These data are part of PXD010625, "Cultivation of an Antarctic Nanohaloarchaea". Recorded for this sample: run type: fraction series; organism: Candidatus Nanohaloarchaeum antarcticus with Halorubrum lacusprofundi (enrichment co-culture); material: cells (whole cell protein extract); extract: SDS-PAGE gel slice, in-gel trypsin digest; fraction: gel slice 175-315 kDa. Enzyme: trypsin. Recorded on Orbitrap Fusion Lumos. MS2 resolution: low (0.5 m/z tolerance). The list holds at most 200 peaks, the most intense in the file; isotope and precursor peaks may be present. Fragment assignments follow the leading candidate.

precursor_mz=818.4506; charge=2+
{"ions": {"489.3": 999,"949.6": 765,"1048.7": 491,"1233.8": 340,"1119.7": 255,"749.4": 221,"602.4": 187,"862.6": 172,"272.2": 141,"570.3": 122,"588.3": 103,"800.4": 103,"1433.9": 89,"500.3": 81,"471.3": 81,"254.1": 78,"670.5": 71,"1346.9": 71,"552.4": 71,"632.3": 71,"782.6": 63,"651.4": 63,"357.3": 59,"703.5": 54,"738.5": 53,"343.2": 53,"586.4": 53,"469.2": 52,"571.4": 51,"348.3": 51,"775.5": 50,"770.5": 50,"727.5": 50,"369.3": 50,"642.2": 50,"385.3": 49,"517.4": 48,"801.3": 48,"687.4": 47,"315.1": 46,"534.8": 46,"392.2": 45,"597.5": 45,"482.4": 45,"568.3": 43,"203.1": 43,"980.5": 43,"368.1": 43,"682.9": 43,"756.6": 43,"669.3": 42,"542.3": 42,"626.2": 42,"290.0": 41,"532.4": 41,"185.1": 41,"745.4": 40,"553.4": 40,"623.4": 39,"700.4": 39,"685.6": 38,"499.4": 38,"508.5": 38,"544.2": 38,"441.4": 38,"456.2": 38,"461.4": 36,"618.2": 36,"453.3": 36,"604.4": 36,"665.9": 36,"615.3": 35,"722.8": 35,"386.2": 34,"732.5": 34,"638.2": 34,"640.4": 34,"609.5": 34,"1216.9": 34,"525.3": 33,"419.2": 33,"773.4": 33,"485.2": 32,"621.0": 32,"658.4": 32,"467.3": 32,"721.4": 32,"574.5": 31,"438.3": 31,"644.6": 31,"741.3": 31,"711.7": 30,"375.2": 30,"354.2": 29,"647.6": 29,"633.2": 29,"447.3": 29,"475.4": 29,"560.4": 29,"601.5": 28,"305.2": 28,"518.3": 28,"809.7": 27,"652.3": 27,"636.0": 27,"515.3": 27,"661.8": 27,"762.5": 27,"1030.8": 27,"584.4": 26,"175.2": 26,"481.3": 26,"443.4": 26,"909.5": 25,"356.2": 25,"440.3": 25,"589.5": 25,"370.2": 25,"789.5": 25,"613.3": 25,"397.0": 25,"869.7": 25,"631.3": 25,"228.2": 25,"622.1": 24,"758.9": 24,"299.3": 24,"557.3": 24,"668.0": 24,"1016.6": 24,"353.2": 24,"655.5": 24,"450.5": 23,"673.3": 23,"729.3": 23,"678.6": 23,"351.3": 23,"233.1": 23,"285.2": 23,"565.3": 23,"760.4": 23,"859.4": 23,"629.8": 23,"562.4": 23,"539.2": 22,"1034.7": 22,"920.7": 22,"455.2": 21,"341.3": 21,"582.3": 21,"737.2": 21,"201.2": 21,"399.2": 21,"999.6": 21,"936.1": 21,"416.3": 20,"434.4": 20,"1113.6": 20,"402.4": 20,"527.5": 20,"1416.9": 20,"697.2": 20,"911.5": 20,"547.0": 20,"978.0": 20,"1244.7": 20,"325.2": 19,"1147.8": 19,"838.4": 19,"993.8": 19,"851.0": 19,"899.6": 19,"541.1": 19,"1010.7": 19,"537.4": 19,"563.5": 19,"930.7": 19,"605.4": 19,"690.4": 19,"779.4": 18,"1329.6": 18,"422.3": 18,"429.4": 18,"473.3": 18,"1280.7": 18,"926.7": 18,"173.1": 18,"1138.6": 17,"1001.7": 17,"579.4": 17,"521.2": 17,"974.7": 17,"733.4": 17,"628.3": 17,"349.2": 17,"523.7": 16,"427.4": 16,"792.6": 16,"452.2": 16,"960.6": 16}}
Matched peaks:
175.2 a_2
185.1 b_2-H2O
203.1 b_2
272.2 b_3-H2O
305.2 y_3
385.3 b_4-H2O
392.2 y_4
471.3 y_5-H2O
489.3 y_5
499.4 b_5-H2O
500.3 b_5-NH3
517.4 b_5
570.3 b_6-H2O
584.4 y_6-H2O
588.3 b_6
589.5 b_6 13C
602.4 y_6
670.5 b_7-NH3
687.4 b_7
749.4 y_7
862.6 y_8
949.6 y_9
1016.6 b_10-H2O
1048.7 y_10
1119.7 y_11
1233.8 y_12
1346.9 y_13
1433.9 y_14
Peptide call: TTSLNAVSLFIPSSAK (0.99)
Chemical formula: C73H122N18O24
Precursor mass error: -0.8 ppm
Bond coverage: 12 of 15
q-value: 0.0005
Neutral mass: 1634.887 Da